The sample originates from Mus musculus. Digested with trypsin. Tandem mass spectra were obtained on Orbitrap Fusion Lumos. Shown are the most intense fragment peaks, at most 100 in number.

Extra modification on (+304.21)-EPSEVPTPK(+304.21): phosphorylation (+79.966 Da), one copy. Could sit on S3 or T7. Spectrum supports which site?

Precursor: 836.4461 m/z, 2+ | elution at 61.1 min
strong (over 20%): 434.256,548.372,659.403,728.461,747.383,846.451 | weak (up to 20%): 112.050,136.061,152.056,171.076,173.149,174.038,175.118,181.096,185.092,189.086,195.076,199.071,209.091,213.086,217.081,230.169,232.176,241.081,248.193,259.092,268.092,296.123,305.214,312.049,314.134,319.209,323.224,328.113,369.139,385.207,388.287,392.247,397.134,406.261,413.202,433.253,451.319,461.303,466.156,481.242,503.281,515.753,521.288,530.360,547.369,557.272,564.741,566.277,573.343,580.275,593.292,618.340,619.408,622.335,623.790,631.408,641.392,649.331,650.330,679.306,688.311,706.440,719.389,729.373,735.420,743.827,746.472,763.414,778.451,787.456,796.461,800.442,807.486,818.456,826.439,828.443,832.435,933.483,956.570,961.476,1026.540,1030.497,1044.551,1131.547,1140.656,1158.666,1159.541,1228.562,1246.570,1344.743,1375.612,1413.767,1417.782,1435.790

Evidence: b4 at 747.383, y4 at 826.439 and b5 at 846.451. Fits T7. Does not fit S3. Modification site T7, peptide (+304.21)-EPSEVPT(+79.97)PK(+304.21).

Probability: 95%
Fragment ions: 451.319 y1 +K(+304.21), 548.372 y2 +P, 826.439 y4 +PT(+79.97), 434.256 b1 +(+304.21)-E, 618.340 b3 +PS, 747.383 b4 +E, 846.451 b5 +V, 530.360 y2-H2O, 631.408 y3-H3PO4, 728.461 y4-H3PO4, 956.570 y6-H3PO4, 1140.656 y8-H3PO4, 828.443 b5-H2O, 1026.540 b7-H3PO4, 406.261 a1, 719.389 a4, 818.456 a5, 787.456 parent-H3PO4²⁺, 185.092 int(PS), 189.086 int(SE-CO), 199.071 int(SE-H2O), 217.081 int(SE), 296.123 int(PSE-H2O), 314.134 int(PSE), 413.202 int(PSEV), 305.214 cleaved tag